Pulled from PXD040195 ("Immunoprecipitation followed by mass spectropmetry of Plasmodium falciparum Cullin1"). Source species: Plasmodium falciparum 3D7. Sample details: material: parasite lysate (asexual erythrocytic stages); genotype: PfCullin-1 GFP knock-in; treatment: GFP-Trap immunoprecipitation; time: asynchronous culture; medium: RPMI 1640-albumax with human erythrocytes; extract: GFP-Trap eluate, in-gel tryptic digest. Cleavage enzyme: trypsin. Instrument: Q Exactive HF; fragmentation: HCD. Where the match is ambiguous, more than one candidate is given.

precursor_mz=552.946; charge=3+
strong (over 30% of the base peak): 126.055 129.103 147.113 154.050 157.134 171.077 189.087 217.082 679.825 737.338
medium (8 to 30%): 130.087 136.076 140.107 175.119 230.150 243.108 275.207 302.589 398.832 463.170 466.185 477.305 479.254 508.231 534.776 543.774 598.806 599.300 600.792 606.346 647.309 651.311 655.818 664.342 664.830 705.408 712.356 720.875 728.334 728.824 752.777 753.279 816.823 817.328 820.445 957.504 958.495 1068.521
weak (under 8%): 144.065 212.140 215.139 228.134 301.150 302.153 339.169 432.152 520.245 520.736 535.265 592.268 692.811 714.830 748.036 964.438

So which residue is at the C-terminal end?
That is lysine (K).

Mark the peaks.
129.103 [y1-H2O+]; 130.087 [y1-NH3+]; 147.113 [y1+]; 189.087 [a2+]; 217.082 [b2+]; 230.150 [y4-H2O++]; 275.207 [y2+]; 477.305 [y4+]; 479.254 [y8++]; 508.231 [internal NQQH]; 534.776 [y9-NH3++]; 598.806 [y10-NH3++]; 606.346 [y5+]; 655.818 [y11-NH3++]; 664.342 [y11++]; 705.408 [y6+]; 712.356 [y12-NH3++]; 720.875 [y12++]; 820.445 [y7+]; 957.504 [y8+]; 1068.521 [y9-NH3+]

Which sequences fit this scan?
{"SELNQQHDVETTKK": 0.99}

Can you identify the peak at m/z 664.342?
m/z 664.342 corresponds to y11++, i.e. the last 11 residues (NQQHDVETTKK), charge 2+.

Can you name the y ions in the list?
y1, y2, y4, y5, y6, y7, y8, y11 and y12.

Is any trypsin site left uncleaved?
It contains 1, located after K13.